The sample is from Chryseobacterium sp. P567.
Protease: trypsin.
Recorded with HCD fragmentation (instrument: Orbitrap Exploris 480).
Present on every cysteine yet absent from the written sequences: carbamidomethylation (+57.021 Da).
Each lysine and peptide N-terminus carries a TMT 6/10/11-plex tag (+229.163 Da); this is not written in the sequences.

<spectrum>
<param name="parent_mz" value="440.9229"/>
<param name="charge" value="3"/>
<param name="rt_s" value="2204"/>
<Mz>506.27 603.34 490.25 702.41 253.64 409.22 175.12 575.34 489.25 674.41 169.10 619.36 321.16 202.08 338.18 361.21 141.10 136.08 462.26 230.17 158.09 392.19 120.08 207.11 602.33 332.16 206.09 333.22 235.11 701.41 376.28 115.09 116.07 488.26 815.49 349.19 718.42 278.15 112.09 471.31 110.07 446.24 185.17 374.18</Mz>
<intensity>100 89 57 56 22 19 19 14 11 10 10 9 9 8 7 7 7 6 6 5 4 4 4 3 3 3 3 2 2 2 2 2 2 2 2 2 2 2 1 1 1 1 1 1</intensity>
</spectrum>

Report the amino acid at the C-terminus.
Arginine, symbol R.

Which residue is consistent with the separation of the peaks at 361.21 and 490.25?
Between the peaks lies a gap of 129.04, matching glutamate (E), for which the residue mass is 129.04.

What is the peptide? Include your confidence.
MELVIPAYR
Probability: 99%

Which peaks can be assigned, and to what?
| m/z | ion |
|---|---|
| 175.12 | y1 |
| 338.18 | y2 |
| 409.22 | y3 |
| 506.27 | y4 |
| 253.64 | y4²⁺ |
| 619.36 | y5 |
| 718.42 | y6 |
| 361.21 | b1 |
| 490.25 | b2 |
| 603.34 | b3 |
| 702.41 | b4 |
| 815.49 | b5 |
| 158.09 | y1-NH3 |
| 321.16 | y2-NH3 |
| 392.19 | y3-NH3 |
| 488.26 | y4-H2O |
| 489.25 | y4-NH3 |
| 602.33 | y5-NH3 |
| 333.22 | a1 |
| 462.26 | a2 |
| 575.34 | a3 |
| 674.41 | a4 |
| 141.10 | int. PA-CO |
| 169.10 | int. PA |
| 207.11 | int. AY-CO |
| 235.11 | int. AY |
| 332.16 | int. PAY |
| 112.09 | R-NH3 immonium |
| 136.08 | Y immonium |
| 230.17 | whole tag |

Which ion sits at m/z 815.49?
The ion observed at m/z 815.49 is b5. It represents the first 5 residues (MELVI), charge 1+.

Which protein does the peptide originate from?
DinB family protein (EU348_09760, A0A411DM56, Chryseobacterium indologenes), residues 9 to 17; number of other genes with the same peptide: 1.

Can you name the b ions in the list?
b1, b2, b3, b4 and b5.

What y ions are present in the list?
y1, y2, y3, y4, y5 and y6.